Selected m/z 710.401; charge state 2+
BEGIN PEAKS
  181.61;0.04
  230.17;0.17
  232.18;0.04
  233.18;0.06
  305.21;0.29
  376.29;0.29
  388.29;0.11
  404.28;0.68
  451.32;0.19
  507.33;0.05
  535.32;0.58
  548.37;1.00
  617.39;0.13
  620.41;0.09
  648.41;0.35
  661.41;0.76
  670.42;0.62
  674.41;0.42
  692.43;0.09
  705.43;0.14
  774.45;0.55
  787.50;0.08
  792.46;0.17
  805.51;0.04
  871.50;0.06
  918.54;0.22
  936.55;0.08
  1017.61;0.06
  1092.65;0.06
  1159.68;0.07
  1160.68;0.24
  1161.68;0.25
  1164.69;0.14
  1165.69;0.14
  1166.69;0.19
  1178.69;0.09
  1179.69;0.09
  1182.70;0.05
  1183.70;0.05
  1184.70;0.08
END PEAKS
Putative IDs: {"[TMTpro]-VMIGS[Phospho]PK[TMTpro]": "confident, 99%"}
Backbone bonds with an ion: 6 of 6
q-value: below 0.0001
From protein: Tensin-3 (TNS3, Q68CZ2)
Position in protein: 1437-1443
Marked peaks: 305.21 -> intact tag, 376.29 -> a1, 404.28 -> b1, 451.32 -> y1, 507.33 -> a2, 535.32 -> b2, 548.37 -> y2, 617.39 -> y3-H3PO4, 620.41 -> a3, 648.41 -> b3, 661.41 -> prec-H3PO4^2+, 674.41 -> y4-H3PO4, 705.43 -> b4, 774.45 -> b5-H3PO4, 787.50 -> y5-H3PO4, 871.50 -> b6-H3PO4, 918.54 -> y6-H3PO4

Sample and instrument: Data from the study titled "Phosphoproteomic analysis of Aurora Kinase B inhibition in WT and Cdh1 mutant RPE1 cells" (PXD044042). Material from Homo sapiens was analysed. Sample details: strain: RPE1; material: cells; tmt mix: wild type and Cdh1 mutant, barasertib and untreated. Protein digestion was performed with trypsin. Data were collected with HCD fragmentation on Orbitrap Eclipse.